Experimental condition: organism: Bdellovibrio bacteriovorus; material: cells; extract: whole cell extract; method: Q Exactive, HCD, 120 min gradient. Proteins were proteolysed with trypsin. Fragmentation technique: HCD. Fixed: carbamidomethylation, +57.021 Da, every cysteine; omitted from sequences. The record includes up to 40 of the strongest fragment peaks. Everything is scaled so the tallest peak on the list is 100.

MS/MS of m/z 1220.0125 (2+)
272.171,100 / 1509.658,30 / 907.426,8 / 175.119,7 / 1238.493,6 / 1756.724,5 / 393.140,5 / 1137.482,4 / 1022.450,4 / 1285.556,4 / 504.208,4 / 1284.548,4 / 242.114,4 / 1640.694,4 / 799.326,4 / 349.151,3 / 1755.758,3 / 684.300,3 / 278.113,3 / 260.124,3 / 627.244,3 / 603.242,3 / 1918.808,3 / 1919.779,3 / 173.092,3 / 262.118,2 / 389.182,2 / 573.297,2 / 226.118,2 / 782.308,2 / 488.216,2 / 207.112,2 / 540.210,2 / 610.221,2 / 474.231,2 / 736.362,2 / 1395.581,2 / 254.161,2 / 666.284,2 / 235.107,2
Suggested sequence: TASFNYDMPQFDDGNYVSDPR
Probability: 0.99
Elemental formula: C106H147N27O38S
Calculated mass: 2438.0121 Da
Cleavages seen: 14 of 20
Observed mass: 2438.010 Da
Order not fixed by the main ion series: T1-A2, F4-Y6, P9-Q10, G14-N15, S18-D19
Ion assignments: 175.119 = y(1), 272.171 = y(2), 474.231 = y(4), 573.297 = y(5), 736.362 = y(6), 907.426 = y(8), 1022.450 = y(9), 1137.482 = y(10), 1284.548 = y(11), 1509.658 = y(13), 1640.694 = y(14), 173.092 = b(2), 260.124 = b(3), 684.300 = b(6), 799.326 = b(7), 254.161 = y(2)-H2O, 1395.581 = y(12)-NH3, 242.114 = b(3)-H2O, 389.182 = b(4)-H2O, 504.208 = b(5)-NH3, 666.284 = b(6)-H2O, 207.112 = int SF-CO, 226.118 = int PQ, 235.107 = int SF, 262.118 = int FN, 278.113 = int NY, 349.151 = int SFN, 393.140 = int NYD, 488.216 = int PQFD, 540.210 = int FNYD, 603.242 = int PQFDD, 1285.556 = y(11) 13C